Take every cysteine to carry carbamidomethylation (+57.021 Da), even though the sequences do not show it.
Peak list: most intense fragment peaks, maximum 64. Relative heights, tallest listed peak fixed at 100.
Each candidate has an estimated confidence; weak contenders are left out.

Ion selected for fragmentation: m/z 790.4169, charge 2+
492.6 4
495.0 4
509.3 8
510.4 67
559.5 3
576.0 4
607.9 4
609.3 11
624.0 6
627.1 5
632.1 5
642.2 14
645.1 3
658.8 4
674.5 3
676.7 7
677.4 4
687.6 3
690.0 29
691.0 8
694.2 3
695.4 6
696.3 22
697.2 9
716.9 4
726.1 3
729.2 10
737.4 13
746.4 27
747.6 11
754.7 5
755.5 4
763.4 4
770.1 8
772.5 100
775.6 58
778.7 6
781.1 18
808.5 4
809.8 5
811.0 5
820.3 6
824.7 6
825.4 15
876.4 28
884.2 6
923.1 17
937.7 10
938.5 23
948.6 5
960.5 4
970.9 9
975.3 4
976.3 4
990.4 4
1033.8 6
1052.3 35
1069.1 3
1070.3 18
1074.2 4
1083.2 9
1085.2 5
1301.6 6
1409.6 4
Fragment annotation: 510.4 y4, 609.3 y5 +V, 696.3 y6 +S, 825.4 y7 +E, 938.5 y8 +I, 1301.6 y11 +ESF, 495.0 b4, 642.2 b5 +F, 884.2 b7 +IE, 1070.3 b9 +SV, 1409.6 b12-H2O, 697.2 y6 isotope
Top hit: MFESFIESVPLFK(+6.02)
Conf.: confident, 99%
Formula: C70[13C]6H112N14O20S | Mass error: +5.9 ppm | Matched intensity: 26% | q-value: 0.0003 | Protein: cAMP-dependent protein kinase type II-alpha regulatory subunit (Prkar2a, P12367) | Protein positions: 248-260 | Protein's organism: Mus musculus | Measured neutral mass: 1578.819 Da

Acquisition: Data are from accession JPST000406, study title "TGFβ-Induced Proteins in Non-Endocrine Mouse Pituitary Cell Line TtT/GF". Material from Mus musculus was analysed. Cleaved with trypsin. What were the spectra measured on? LTQ Orbitrap. Fragment masses are of low resolution, good to about 0.5 m/z.